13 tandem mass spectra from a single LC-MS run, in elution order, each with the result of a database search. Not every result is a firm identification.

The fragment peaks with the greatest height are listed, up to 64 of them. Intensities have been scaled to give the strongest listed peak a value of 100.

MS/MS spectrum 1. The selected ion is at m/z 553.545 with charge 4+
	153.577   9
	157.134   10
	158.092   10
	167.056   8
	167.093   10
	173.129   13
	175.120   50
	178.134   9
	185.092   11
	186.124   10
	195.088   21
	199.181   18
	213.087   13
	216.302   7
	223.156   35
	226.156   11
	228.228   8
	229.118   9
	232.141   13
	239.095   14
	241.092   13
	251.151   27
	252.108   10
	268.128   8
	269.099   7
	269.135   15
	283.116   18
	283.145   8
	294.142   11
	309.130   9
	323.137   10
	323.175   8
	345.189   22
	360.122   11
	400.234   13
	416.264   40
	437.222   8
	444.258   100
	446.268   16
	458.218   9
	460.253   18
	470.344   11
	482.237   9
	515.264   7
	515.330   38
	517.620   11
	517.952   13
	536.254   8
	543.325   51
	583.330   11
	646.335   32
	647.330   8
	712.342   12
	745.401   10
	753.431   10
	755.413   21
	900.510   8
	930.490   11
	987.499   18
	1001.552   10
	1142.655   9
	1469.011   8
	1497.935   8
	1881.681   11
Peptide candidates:
1) RSTVVPDM(+15.99)IGHTFAVHNGKK isolated at M+1	90%
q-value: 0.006; Organism: Nitrospira moscoviensis; Order not shown by the fragments: R1-T3, P6-D7, M8-H11, A14-V15, N17-K20
Fragment ions: b4 = 444.258, b5 = 543.325, a4 = 416.264, a5 = 515.330, b3 = 345.189, b7 = 755.413, y4 = 446.268, y5 = 583.330, int. PDM(+15.99) = 360.122, y7 = 753.431, y9 = 1001.552, int. HNG = 309.130, y8 = 900.510, int. HNGK = 437.222

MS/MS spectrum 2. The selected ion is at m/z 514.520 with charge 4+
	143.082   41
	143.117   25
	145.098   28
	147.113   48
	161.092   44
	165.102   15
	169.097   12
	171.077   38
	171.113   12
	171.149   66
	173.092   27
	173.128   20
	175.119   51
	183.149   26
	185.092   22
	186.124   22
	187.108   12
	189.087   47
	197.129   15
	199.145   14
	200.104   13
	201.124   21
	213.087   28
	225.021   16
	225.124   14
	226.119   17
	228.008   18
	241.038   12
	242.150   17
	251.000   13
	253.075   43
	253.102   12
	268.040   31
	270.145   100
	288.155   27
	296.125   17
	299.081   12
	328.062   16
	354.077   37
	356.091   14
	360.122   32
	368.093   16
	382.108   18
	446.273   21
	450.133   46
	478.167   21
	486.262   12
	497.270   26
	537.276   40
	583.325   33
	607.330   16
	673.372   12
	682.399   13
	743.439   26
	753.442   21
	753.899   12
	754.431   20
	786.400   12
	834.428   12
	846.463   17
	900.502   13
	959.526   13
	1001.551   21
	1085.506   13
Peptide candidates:
1) STVVPDM(+15.99)IGHTFAVHNGKK isolated at M+1	98%
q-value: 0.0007; Organism: Nitrospira moscoviensis; Order not shown by the fragments: S1-T2, P5-H10, N16-K18
Fragment ions: b3-H2O = 270.145, y1 = 147.113, b2 = 189.087, a2 = 161.092, b2-H2O = 171.077, y5 = 583.325, int. PDM(+15.99) = 360.122, b3 = 288.155, y7 = 753.442, y9 = 1001.551, y4 = 446.273, y6 = 682.399, y8 = 900.502, y15++ = 834.428

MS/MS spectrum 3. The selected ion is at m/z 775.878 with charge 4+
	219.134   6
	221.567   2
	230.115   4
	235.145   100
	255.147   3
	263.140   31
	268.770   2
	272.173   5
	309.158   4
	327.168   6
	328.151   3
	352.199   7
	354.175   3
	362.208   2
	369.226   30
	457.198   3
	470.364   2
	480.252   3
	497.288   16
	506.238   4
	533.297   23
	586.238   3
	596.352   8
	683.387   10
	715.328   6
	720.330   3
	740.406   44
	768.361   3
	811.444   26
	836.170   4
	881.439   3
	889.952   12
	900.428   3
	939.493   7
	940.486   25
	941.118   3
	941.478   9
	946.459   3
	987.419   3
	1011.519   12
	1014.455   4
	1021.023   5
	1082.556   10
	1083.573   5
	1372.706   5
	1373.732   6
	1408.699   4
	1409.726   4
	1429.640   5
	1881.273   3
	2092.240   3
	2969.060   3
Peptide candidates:
1) YVPTEEEMNRGKQEPTQAAEAGSVQPPR isolated at M+1	80%
Fragment ions: a2 = 235.145, y7 = 740.406, b2 = 263.140, y3 = 369.226, y8 = 811.444, y9 = 940.486, y4 = 497.288, y10 = 1011.519, y6 = 683.387, y11 = 1082.556, y5 = 596.352, y3-NH3 = 352.199, int. PTQ = 327.168, y2 = 272.173, int. TQ = 230.115, int. PTQ-H2O = 309.158, y26+++ = 946.459, y2-NH3 = 255.147, int. PTE = 328.151, int. PTEEE = 586.238

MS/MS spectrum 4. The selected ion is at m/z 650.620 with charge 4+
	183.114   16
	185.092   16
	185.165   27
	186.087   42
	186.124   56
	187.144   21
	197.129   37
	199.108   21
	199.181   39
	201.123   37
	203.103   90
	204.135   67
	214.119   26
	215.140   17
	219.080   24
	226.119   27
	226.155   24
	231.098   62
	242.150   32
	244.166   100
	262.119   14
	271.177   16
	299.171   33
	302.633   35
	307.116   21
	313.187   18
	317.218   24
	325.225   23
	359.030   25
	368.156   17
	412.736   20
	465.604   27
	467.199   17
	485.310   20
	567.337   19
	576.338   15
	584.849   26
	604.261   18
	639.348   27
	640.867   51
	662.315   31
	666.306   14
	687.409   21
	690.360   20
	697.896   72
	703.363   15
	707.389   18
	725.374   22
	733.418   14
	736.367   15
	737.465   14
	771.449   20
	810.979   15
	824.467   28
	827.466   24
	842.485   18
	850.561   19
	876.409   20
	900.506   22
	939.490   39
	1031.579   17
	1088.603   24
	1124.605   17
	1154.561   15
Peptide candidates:
1) IGQPVKKGQVLGDGPAIDHGELALGK isolated at M+2	90%
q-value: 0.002; Organism: Nitrospira moscoviensis; Order not shown by the fragments: I1-Q3, P4-L11, G12-D13, G14-I17, G20-A23, G25-K26
Fragment ions: y2 = 204.135, y2-H2O = 186.124, y9 = 939.490, b3 = 299.171, y8 = 824.467, y13++ = 639.348, y3 = 317.218, y15++ = 725.374, y7 = 687.409, y8++ = 412.736, a3 = 271.177

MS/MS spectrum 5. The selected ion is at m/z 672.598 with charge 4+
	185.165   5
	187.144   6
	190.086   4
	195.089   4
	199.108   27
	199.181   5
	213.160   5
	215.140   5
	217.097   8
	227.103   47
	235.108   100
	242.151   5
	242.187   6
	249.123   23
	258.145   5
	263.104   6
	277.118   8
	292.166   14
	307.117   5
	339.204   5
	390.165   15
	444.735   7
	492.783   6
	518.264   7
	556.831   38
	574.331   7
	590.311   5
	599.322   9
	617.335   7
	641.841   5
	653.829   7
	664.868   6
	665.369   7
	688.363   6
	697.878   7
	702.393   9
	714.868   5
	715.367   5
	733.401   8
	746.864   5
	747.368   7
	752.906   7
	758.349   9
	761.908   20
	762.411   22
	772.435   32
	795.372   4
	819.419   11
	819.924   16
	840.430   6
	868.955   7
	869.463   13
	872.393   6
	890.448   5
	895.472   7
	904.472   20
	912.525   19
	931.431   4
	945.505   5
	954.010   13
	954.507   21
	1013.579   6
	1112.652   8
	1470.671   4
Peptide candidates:
1) DFPEYKVAVDGHTDNRPIRSELK isolated at M+1	90%
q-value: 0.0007; Organism: Nitrospira moscoviensis; Order not shown by the fragments: D1-F2, P3-K6, T13-D14, N15-K23
Fragment ions: a2 = 235.108, y9++ = 556.831, y13++ 13C = 762.411, y17++ 13C = 954.507, y13++ = 761.908, y16++ = 904.472, y14++ 13C = 819.924, int. PEY = 390.165, y17++ = 954.010, y15++ 13C = 869.463, y14++ = 819.419, y9 = 1112.652, y12++ = 733.401, int. PEYK = 518.264, y13-H2O++ = 752.906, y16-H2O++ = 895.472, y15++ = 868.955, y11++ 13C = 665.369, y11++ = 664.868, y2-H2O = 242.187, b2 = 263.104, int. PEYKVA = 688.363, y17-NH3++ = 945.505

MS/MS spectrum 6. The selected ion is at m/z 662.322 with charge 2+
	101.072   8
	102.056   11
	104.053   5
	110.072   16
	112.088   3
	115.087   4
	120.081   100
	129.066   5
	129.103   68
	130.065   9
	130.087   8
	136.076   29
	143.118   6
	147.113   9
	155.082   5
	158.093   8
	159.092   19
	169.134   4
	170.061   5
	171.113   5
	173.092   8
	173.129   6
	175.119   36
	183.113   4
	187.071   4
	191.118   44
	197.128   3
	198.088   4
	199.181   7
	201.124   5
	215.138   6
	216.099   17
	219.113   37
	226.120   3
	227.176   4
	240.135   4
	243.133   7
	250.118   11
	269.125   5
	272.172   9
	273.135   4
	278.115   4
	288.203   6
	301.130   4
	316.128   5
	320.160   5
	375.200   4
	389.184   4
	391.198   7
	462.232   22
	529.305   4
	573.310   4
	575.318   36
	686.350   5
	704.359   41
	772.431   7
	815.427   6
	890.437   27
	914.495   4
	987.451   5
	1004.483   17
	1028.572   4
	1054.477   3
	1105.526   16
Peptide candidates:
1) FATNWELST(+27.99)AR	80%
2) FATNWELS(+27.99)TAR	5%
The peaks do not settle the modification site.
Organism: Nitrospira moscoviensis
Fragment ions for the leading candidate: immonium F = 120.081, a2 = 191.118, y6 = 704.359, b2 = 219.113, y1 = 175.119, y5 = 575.318, y7 = 890.437, y4 = 462.232, immonium W = 159.092, int. TN = 216.099, y8 = 1004.483, y9 = 1105.526, immonium E = 102.056, y1-NH3 = 158.093, int. AT = 173.092, int. EL = 243.133, int. EL-CO = 215.138, int. LS-CO = 173.129, int. AT-H2O = 155.082, int. LS = 201.124, y6-H2O = 686.350, int. WE = 316.128, b3 = 320.160, y8-NH3 = 987.451, int. TN-H2O = 198.088, int. NW-CO = 273.135, int. NW = 301.130, int. LS-H2O = 183.113, y3 = 375.200, immonium R-NH3 = 112.088

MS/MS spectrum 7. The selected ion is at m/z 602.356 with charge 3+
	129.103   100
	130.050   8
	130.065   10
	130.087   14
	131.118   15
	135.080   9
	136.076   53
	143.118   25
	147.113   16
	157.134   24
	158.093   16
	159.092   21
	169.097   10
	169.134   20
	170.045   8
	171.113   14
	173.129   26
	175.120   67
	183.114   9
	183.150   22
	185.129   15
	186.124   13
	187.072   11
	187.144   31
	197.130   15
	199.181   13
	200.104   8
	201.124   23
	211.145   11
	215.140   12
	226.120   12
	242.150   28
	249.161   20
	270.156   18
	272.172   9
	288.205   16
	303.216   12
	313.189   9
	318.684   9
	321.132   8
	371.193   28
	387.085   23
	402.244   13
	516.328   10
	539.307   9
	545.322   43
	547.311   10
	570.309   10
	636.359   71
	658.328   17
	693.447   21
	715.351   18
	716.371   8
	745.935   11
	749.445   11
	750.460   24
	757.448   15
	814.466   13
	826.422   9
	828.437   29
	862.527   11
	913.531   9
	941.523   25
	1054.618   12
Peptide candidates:
1) ARFPADGLLLLPHGVAR isolated at M+2	99%
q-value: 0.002; Organism: Nitrospira moscoviensis; Order not shown by the fragments: A1-D6, G14-A16
Fragment ions: y6 = 636.359, y1 = 175.120, b8 = 828.437, b9 = 941.523, y5++ = 270.156, b7 = 715.351, b6 = 658.328, y1-NH3 = 158.093, y4 = 402.244, b10 = 1054.618, y8 = 862.527, y7 = 749.445, y5 = 539.307, a9 = 913.531, y6++ = 318.684

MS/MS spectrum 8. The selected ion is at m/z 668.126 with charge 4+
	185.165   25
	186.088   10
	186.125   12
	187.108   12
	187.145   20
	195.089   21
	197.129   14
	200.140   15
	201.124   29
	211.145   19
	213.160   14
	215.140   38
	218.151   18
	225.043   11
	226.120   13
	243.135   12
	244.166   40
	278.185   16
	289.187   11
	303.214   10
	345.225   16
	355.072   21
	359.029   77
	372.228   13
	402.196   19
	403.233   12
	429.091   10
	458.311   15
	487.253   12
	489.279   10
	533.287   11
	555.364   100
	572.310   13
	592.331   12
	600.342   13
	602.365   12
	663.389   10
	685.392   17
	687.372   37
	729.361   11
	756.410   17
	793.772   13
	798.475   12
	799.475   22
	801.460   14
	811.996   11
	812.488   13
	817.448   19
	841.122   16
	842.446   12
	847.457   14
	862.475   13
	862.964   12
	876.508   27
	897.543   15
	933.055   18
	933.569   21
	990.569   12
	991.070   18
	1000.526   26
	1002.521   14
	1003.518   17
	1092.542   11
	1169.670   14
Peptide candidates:
1) HGVKEHDIEVVRVPGAFEIPLVAR isolated at M+2	90%
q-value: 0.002; Organism: Nitrospira moscoviensis; Order not shown by the fragments: H1-G2, V3-H6, V10-V13, P14-A16, F17-E18, V22-R24
Fragment ions: y5 = 555.364, y16++ = 876.508, b18++ = 1000.526, b2 = 195.089, b7++ = 402.196, y18++ 13C = 991.070, y17++ = 933.055, y5++ = 278.185, y3 = 345.225, y4 = 458.311, y11 = 1169.670, int. PGA = 226.120, b16++ = 862.475, y18++ = 990.569, b5-H2O = 533.287, y15++ = 811.996

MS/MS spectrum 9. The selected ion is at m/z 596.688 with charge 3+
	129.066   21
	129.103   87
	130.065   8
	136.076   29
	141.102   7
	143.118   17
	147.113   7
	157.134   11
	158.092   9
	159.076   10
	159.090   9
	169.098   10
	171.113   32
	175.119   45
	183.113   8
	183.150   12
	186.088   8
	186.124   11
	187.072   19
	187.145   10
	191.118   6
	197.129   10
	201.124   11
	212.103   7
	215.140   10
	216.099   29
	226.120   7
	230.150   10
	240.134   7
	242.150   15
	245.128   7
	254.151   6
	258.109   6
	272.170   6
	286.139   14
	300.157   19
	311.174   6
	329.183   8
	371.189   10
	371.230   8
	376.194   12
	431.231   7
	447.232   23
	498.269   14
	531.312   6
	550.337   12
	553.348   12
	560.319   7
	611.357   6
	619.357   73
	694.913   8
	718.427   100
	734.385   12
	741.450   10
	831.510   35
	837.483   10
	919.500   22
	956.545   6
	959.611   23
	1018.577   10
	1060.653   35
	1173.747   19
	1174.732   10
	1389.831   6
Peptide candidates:
1) IGEVSQLTKLPAYVLR isolated at M+1	99%
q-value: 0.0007; Organism: Nitrospira moscoviensis; Order not shown by the fragments: S5-Q6, P11-A12, Y13-L15
Fragment ions: y6 = 718.427, b12++ = 619.357, y1 = 175.119, y9 = 1060.653, y7 = 831.510, b2 = 171.113, immonium Y = 136.076, int. SQ = 216.099, y8 = 959.611, b3 = 300.157, y10 = 1173.747, int. GE = 187.072, a2 = 143.118, int. QL = 242.150, int. GEV = 286.139, y4 = 550.337, y15++ = 837.483, int. TK = 230.150, int. LT = 215.140, int. GE-CO = 159.076, int. LT-H2O = 197.129, int. LT-CO = 187.145, int. PA = 169.098, y1-NH3 = 158.092, int. SQL = 329.183, y12++ = 694.913, int. PA-CO = 141.102, int. PAYV = 431.231, int. SQL-H2O = 311.174, b9 = 956.545

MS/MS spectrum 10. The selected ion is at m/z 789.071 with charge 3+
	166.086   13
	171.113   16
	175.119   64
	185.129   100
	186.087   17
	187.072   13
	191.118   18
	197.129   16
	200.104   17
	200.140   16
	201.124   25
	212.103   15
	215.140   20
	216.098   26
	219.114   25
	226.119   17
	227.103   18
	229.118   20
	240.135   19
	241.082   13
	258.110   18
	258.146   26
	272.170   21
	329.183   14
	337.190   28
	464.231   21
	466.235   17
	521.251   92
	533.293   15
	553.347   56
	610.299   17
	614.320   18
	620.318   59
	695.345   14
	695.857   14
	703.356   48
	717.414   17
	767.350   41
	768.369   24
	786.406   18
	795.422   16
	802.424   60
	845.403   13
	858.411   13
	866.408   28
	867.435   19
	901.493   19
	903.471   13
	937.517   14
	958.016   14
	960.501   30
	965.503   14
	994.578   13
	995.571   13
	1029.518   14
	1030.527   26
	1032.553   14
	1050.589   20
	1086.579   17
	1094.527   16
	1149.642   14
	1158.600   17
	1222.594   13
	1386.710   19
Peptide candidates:
1) ALSDAGVTAKDIQEVVM(+15.99)VGGMTR isolated at M+1	99%
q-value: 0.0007; Organism: Nitrospira moscoviensis; Order not shown by the fragments: A1-L2, S3-V7, T8-A9, K10-D11, G20-T22
Fragment ions: b2 = 185.129, y5 = 521.251, y1 = 175.119, y8-CH4SO = 802.424, y6 = 620.318, y7-CH4SO = 703.356, y7 = 767.350, y8 = 866.408, b11 13C = 1030.527, int. GVT = 258.146, y4 = 464.231, int. GVT-H2O = 240.135, y9-CH4SO = 901.493, y16-NH3++ = 867.435, y13-CH4SO = 1386.710, b9 = 786.406, b7 = 614.320, y11-CH4SO = 1158.600, y10 = 1094.527, b11 = 1029.518, int. AGVT = 329.183, y9 = 965.503, y11 = 1222.594

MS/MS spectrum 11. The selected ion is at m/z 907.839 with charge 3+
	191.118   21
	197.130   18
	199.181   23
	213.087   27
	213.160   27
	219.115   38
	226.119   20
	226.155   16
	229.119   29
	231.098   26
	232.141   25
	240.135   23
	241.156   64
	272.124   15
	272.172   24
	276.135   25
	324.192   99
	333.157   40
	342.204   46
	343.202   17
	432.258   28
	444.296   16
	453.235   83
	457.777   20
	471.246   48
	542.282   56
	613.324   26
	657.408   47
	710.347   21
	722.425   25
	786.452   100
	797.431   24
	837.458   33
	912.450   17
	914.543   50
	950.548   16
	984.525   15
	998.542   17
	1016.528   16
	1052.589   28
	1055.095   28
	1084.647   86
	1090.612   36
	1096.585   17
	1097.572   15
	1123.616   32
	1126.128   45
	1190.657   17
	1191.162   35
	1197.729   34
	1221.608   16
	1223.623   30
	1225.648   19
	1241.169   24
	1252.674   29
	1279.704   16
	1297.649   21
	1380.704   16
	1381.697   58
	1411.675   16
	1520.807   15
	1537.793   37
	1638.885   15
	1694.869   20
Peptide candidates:
1) (+27.99)-VLTEAAINGREDNLLGLKENVIVGR	90%
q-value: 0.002; Organism: Nitrospira moscoviensis; Order not shown by the fragments: V1-L2, N8-D12, N20-V21, I22-V23, G24-R25
Fragment ions: y7 = 786.452, b3-H2O = 324.192, y10 = 1084.647, b4-H2O = 453.235, b2 = 241.156, b5 = 542.282, y8 = 914.543, b4 = 471.246, y6 = 657.408, b3 = 342.204, y21++ = 1126.128, y20++ = 1090.612, y22++ 13C = 1191.162, y11 = 1197.729, y19++ = 1055.095, a2 = 213.160, int. TE-H2O = 213.087, int. TE = 231.098, b6 = 613.324, y2 = 232.141, y23++ = 1241.169, b12 = 1297.649, b16 = 1694.869, y8++ = 457.777, y18++ = 998.542, y22++ = 1190.657, b13 = 1411.675, y4 = 444.296, int. EAA = 272.124

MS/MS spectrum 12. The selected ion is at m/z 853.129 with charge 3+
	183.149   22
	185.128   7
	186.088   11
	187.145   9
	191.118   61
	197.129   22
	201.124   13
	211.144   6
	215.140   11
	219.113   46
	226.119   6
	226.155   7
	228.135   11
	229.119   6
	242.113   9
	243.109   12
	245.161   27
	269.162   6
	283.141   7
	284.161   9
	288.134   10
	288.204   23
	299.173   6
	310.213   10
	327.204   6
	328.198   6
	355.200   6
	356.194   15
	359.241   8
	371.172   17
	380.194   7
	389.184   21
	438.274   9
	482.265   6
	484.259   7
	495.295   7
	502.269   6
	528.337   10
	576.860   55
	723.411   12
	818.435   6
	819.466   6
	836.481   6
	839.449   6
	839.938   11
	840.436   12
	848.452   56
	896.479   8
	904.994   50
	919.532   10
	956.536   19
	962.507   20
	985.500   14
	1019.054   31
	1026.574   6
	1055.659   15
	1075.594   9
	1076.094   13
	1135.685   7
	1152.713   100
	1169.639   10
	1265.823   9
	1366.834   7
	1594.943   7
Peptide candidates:
1) AFSTILDIPGSLNRDHALFELAR isolated at M+1	90%
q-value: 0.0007; Organism: Nitrospira moscoviensis; Order not shown by the fragments: A1-F2, S3-T4, P9-D15, A17-E20, L21-R23
Fragment ions: a2 = 191.118, y15++ = 848.452, y16++ = 904.994, b2 = 219.113, y18++ = 1019.054, b4-H2O = 389.184, y17++ = 962.507, y8 = 956.536, y19++ 13C = 1076.094, y15-NH3++ 13C = 840.436, y15-NH3++ = 839.938, y21++ = 1169.639, b3-H2O = 288.134, y19++ = 1075.594, int. PGS = 242.113, y3 = 359.241, y16-NH3++ = 896.479, y7 = 819.466, b5-H2O = 502.269, int. IPGS = 355.200, y15-H2O++ = 839.449

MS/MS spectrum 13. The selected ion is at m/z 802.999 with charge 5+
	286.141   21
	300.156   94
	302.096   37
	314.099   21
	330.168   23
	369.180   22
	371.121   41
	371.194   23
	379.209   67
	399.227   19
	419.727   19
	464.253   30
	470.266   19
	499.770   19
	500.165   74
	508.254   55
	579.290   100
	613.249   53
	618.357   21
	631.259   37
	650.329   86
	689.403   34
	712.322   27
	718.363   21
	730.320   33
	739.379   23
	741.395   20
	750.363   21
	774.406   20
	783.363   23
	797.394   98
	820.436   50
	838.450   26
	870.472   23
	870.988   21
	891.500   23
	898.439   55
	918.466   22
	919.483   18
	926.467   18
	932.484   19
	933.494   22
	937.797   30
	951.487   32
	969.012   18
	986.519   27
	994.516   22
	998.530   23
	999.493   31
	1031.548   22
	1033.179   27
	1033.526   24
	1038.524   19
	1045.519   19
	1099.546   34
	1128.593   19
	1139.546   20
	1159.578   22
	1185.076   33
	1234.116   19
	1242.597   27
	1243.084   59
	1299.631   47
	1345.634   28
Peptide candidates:
1) ESDGELVALDAVTLLDGDAKFRHPDWNFTFAAEFGR isolated at M+1	90%
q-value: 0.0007; Organism: Nitrospira moscoviensis; Order not shown by the fragments: E1-L6, A8-V12, T13-L15, G17-K20, F21-D25, W26-N27, F34-R36
Fragment ions: y5 = 579.290, y7 = 797.394, int. GEL = 300.156, y6 = 650.329, b5-H2O = 500.165, y3 = 379.209, y8 = 898.439, y4 = 508.254, b6-H2O = 613.249, b4-H2O = 371.121, b6 = 631.259, b7 = 730.320, y20++ = 1185.076, y16++ = 999.493, y24+++ = 937.797, y11 = 1345.634, b7-H2O = 712.322, y21++ = 1242.597, int. ALDA = 371.194, b8-H2O = 783.363, b3-H2O = 314.099, int. DAV = 286.141, y9 = 1045.519, int. GELV = 399.227

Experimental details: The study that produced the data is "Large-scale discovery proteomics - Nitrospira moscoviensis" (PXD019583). The biological material was derived from Nitrospira moscoviensis. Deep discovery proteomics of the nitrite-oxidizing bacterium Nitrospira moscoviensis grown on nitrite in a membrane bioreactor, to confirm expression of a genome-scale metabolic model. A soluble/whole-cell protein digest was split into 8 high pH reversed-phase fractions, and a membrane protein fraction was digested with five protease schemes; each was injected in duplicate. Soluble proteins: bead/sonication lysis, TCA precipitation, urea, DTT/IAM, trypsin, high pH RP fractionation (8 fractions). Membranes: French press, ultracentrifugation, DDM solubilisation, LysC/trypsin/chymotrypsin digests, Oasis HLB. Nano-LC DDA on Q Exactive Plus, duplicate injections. Recorded for this sample: strain: M-1; genome: NZ_CP011801.1; material: cells; medium: NOB mineral salts medium with nitrite; setting: membrane bioreactor, steady state; extract: membrane protein fraction (DDM solubilised). The digestion used trypsin.